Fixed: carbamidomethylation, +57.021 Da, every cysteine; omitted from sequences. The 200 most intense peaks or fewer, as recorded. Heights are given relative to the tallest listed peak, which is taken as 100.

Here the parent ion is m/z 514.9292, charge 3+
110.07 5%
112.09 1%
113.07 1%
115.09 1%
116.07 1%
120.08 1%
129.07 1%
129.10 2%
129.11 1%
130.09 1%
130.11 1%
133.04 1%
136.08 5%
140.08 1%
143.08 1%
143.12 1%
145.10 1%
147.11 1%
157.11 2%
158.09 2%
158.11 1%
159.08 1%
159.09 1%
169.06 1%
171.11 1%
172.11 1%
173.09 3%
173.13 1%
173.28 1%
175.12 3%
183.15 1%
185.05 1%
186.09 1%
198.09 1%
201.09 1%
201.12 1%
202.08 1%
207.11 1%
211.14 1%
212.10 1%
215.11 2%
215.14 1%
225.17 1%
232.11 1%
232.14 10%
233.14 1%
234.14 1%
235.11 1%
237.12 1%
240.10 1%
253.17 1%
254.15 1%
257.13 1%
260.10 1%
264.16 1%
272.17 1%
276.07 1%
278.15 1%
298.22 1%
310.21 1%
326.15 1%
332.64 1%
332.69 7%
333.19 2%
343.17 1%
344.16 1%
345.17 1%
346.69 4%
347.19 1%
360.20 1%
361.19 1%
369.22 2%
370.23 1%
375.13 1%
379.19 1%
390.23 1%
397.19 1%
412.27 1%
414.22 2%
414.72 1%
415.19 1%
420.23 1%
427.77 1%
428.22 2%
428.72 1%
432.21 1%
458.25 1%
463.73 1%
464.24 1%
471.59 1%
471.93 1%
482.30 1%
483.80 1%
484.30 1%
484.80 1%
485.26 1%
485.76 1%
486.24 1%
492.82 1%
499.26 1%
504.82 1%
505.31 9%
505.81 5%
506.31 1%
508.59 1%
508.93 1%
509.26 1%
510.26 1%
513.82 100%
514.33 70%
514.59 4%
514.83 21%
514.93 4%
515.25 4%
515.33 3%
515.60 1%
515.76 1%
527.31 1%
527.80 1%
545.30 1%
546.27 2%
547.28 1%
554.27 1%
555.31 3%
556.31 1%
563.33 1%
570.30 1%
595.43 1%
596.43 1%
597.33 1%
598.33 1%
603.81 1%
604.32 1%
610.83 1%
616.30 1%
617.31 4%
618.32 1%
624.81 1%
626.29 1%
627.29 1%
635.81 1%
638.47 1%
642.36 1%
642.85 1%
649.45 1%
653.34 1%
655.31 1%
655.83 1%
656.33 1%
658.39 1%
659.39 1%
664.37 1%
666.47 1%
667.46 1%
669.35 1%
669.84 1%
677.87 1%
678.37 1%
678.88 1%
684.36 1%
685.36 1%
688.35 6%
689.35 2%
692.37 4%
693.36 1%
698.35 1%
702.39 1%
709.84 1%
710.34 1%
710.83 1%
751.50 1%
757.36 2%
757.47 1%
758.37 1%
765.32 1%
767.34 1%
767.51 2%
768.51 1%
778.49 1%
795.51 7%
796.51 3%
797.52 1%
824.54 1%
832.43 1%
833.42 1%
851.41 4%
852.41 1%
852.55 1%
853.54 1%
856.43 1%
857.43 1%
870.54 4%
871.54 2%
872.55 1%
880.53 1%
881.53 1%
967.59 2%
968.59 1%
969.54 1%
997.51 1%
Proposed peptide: GMRPLHYAAWQGR (0.99)
Bonds covered: 9 of 12; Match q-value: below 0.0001
Peaks accounted for: 110.07 immonium H, 112.09 immonium R-17, 115.09 int AA-28, 129.11 immonium R, 136.08 immonium Y, 143.08 int AA, 157.11 y1-18, 158.09 y1-17, 159.09 immonium W, 173.09 b3^2, 175.12 y1, 183.15 int PL-28, 186.09 int QG, 207.11 int YA-28, 211.14 int PL, 215.11 y2-17, 232.14 y2, 233.14 y2+i, 234.14 y2+2i, 235.11 int YA, 278.15 b5^2, 343.17 y3-17, 345.17 b3, 346.69 b6^2, 347.19 b6^2+i, 360.20 y3, 428.22 b7^2, 428.72 b7^2+i, 463.73 b8^2, 464.24 b8^2+i, 499.26 b9^2, 509.26 precursor-17^3, 514.93 precursor^3, 527.31 a5, 546.27 y4, 555.31 b5, 556.31 b5+i, 617.31 y5, 618.32 y5+i, 653.34 int PLHYAA, 664.37 a6, 669.35 y11-17^2, 688.35 y6, 689.35 y6+i, 692.37 b6, 693.36 b6+i, 851.41 y7, 852.41 y7+i, 997.51 b9
Likely interfering peptide: RIVLLAEGR, 2+, precursor 513.82. Ions: 595.43 b5, 658.39 y6, 666.47 b6, 795.51 b7, 870.54 y8

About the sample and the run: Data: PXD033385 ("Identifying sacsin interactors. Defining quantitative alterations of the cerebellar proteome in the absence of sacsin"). The study covers Homo sapiens and Mus musculus. Experimental condition: strain: C57BL/6; material: cerebellum; genotype: wild type; extract: whole tissue lysate (8 M urea); method: Orbitrap Exploris 480. The protein sample was treated with trypsin for digestion. Fragmentation method: HCD.